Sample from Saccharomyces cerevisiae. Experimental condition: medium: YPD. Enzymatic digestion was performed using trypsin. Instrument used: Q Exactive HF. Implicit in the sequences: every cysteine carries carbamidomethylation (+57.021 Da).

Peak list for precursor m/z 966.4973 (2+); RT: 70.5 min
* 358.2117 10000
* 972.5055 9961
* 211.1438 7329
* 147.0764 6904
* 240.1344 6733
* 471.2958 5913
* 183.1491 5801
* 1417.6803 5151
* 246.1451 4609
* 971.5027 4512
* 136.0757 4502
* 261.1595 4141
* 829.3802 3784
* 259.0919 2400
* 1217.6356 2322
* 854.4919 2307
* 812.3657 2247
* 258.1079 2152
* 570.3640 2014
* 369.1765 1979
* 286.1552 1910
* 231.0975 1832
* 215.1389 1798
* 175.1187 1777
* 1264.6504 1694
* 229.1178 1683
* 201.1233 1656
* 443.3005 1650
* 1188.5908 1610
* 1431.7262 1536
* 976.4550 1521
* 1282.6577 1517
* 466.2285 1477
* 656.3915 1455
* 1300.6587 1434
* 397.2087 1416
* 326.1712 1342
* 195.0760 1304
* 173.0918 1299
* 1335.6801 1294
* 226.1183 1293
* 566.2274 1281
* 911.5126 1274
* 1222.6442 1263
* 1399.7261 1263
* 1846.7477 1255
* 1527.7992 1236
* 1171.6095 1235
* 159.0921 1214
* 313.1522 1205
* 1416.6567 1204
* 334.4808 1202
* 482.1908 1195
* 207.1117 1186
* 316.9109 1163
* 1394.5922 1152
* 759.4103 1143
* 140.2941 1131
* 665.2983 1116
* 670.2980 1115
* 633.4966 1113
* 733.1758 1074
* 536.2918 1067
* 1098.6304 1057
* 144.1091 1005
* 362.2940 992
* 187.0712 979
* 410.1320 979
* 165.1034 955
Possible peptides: {"EEKPLFLVFHGGSGSTVQ": "85%"}
Modified residues: none
Chemical formula: C88H134N22O27
Monoisotopic mass: 1930.9789 Da
Error: +0.6 ppm
Intensity explained: 33%
From protein: Fructose-bisphosphate aldolase (FBA1, P14540)
Protein positions: 256-273
Organism: Saccharomyces cerevisiae
Peptide ends: one end was not made by the enzyme
Residues whose order the peaks leave open: K3-L5, L7-V8, H10-T16
Fragment annotation: int PLF 358.21 | y1 147.08 | int PLFL 471.30 | y2 246.15 | y9 829.38 | b2 259.09 | y9-NH3 812.37 | int PLFLV 570.36 | b3-H2O 369.18 | a2 231.10 | y2-NH3 229.12 | y12 1188.59 | y14-NH3 1431.73 | y10 976.46 | b4-H2O 466.23 | y13 1335.68 | b10-H2O 1222.64 | y15-H2O 1527.80